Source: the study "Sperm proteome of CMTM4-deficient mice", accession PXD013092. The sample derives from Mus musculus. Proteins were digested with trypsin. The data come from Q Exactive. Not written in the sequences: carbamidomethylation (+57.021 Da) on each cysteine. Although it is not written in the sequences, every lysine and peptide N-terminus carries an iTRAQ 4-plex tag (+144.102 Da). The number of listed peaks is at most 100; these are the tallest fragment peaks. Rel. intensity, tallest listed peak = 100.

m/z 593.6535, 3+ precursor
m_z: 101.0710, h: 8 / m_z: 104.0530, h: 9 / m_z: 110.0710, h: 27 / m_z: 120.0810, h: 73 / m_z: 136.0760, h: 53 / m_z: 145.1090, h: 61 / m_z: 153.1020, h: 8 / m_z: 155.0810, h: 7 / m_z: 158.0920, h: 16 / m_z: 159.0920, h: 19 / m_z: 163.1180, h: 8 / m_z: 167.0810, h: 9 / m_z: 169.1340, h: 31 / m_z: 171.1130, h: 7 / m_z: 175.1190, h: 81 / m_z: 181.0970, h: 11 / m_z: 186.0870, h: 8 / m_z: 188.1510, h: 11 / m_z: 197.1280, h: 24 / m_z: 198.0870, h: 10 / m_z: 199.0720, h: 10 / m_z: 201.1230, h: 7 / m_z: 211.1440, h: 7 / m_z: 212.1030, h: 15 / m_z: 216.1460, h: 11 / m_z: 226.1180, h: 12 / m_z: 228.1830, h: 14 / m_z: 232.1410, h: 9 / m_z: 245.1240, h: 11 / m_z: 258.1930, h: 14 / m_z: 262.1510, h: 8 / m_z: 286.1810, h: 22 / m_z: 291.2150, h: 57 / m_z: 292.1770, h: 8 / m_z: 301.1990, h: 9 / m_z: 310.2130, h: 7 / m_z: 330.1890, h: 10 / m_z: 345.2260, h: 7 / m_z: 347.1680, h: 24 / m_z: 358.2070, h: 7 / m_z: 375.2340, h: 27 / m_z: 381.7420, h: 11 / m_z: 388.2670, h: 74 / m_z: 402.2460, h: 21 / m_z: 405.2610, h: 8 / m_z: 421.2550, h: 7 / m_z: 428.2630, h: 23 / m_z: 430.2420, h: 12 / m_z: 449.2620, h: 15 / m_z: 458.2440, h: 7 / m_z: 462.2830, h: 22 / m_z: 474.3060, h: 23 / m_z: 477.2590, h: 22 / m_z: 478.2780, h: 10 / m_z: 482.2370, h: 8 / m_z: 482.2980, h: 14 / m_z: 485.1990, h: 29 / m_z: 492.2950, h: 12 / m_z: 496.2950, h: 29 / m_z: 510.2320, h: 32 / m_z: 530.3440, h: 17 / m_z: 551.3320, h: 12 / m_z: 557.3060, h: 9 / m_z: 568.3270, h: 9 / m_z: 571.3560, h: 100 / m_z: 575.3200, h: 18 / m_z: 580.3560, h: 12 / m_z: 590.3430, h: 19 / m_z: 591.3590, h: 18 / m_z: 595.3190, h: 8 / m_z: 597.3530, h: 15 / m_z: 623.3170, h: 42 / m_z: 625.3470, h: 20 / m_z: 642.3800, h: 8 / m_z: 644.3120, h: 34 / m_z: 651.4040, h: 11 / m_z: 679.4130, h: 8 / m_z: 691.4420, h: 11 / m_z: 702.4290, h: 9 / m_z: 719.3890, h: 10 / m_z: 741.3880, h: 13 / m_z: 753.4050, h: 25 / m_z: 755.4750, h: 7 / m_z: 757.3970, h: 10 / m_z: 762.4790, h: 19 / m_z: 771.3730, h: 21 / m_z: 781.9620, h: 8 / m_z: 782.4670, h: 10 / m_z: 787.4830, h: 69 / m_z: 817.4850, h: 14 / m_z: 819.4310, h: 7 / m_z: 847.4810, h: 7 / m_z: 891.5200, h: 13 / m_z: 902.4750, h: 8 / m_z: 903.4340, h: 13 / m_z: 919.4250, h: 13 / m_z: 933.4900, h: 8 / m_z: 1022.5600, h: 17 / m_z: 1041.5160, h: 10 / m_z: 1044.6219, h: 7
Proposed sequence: QNAADIMEAMLKR, 0.90
Molecular formula: C69[13C]6H131N21[15N]2O22S2
Precursor mass error: -2.0 ppm
Precursor neutral mass: 1777.939 Da
Residues the ladder does not order: Q1-A3, A4-D5, M10-K12
Fragment assignments: 101.0710 [imm. Q] | 104.0530 [imm. M] | 145.1090 [whole tag] | 158.0920 [y1-NH3] | 175.1190 [y1] | 381.7420 [y5^2] | 458.2440 [b3] | 568.3270 [y8^2] | 644.3120 [b5] | 691.4420 [y4] | 757.3970 [b6] | 762.4790 [y5] | 891.5200 [y6] | 1022.5600 [y7]